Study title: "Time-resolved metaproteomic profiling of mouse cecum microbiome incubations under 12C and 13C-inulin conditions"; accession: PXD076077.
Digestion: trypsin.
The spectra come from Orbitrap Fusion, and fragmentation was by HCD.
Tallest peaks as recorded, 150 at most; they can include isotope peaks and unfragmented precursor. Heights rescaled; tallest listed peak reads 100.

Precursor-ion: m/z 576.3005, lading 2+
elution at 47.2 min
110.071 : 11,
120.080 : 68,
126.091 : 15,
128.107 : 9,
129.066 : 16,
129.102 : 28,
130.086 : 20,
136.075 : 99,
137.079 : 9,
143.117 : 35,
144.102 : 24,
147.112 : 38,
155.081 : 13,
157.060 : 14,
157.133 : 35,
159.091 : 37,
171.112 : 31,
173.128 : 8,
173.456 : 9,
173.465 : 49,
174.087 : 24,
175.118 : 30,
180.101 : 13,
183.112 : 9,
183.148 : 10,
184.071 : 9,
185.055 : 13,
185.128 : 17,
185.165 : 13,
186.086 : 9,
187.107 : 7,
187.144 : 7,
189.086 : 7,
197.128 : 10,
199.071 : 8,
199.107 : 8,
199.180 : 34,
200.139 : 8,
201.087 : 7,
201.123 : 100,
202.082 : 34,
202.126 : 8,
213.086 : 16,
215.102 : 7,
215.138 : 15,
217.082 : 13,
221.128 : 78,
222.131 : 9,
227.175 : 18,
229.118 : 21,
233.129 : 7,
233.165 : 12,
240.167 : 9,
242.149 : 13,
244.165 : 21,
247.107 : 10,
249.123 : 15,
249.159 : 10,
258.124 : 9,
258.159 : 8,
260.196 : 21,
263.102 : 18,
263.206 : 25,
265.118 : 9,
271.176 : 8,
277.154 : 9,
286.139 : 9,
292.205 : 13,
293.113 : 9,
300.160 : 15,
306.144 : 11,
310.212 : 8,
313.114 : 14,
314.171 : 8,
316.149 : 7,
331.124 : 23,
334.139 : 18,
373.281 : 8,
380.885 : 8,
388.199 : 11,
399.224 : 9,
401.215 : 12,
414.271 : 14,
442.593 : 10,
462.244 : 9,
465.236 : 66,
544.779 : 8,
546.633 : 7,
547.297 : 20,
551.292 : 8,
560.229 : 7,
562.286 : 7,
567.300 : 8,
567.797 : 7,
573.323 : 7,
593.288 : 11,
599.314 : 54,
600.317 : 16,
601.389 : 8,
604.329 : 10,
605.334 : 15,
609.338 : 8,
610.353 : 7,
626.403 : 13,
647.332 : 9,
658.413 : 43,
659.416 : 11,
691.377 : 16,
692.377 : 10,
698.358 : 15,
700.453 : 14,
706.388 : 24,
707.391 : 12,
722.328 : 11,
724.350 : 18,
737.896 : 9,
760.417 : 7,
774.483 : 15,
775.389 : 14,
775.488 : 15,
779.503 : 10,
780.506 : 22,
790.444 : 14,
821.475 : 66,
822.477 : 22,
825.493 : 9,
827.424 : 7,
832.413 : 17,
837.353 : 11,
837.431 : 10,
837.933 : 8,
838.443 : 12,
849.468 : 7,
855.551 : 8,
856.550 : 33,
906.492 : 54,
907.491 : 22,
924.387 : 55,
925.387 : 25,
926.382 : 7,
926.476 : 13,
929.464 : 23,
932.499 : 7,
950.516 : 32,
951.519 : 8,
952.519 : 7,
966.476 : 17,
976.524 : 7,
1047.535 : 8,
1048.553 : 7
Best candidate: NSEYGLDILK (confident, 99%)
Modified residues: none | Chemical formula: C51H82N12O18 | Monoisotopic mass: 1150.5870 Da | Cleavages seen: 7 of 9 | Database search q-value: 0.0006 | Neutral mass: 1150.586 Da
Fragment annotation:
y1-H2O: 129.10
y1-NH3: 130.09
imm. Y: 136.08
imm. Y iso1: 137.08
y1: 147.11
a2: 174.09
b2-H2O: 184.07
b2-NH3: 185.06
b2: 202.08
y2: 260.20
b3-H2O: 313.11
b3: 331.12
y3: 373.28
prec-H2O++: 567.30
prec-H2O++ iso1: 567.80
y5: 601.39
y6: 658.41
y6 iso1: 659.42
y7: 821.48
y7 iso1: 822.48
y8-H2O: 932.50
y8: 950.52
y8 iso1: 951.52
y8 iso2: 952.52